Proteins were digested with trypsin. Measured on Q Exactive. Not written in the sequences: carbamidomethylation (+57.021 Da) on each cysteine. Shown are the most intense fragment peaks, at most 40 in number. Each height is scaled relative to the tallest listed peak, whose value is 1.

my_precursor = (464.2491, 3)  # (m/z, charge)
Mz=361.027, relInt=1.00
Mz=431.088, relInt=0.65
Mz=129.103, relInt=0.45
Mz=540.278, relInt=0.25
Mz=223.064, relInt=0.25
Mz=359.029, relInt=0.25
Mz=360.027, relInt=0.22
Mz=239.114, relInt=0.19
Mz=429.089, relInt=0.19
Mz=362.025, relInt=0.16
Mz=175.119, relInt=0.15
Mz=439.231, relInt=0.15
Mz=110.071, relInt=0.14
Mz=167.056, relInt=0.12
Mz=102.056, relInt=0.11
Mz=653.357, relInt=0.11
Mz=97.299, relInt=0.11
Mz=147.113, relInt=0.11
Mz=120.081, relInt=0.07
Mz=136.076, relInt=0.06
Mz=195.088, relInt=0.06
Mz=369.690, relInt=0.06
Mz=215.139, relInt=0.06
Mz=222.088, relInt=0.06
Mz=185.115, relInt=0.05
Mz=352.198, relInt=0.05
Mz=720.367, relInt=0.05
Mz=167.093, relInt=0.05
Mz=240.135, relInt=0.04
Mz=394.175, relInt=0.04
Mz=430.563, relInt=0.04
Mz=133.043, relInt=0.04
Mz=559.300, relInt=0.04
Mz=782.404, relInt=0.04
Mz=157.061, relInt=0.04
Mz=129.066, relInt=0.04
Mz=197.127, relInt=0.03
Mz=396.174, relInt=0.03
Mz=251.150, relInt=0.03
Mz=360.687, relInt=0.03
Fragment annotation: y1 = 175.12 | y3 = 439.23 | y4 = 540.28 | y5 = 653.36 | y6 = 782.40 | y10 3+ = 430.56 | b2 = 239.11 | b3 = 352.20 | b6 2+ = 369.69 | b6-H2O = 720.37 | b6-H2O 2+ = 360.69 | imm. E = 102.06 | imm. H = 110.07 | imm. Y = 136.08
Top hit: THLEKEITTYR (confident)
Modifications: none | Precursor error: +0.2 ppm | Share of listed intensity explained: 26% | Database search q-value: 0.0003 | Order not shown by the fragments: E4-K5, T9-Y10